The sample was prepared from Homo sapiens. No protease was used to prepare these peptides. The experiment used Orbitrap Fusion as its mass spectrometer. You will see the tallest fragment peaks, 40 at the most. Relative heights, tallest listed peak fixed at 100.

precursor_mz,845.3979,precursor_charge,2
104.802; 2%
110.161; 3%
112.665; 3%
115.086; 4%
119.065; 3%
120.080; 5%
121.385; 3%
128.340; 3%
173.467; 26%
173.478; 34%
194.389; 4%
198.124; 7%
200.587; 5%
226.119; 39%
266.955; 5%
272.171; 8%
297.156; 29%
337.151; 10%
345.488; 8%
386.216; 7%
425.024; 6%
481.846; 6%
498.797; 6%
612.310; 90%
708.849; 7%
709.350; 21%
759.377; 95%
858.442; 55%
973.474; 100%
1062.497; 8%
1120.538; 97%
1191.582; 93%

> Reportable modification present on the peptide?
No, there is none to report.

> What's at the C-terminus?
Arginine (R)

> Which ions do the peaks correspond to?
272.171: y_2
386.216: y_3
612.310: y_5
759.377: y_6
858.442: y_7
973.474: y_8
1120.538: y_9
1191.582: y_10
708.849: y_12^2
198.124: internal PQ-28
226.119: internal PQ
297.156: internal PQA
120.080: F immonium

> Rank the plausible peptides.
GSEPQAFDVFPENPR
Match probability: 0.99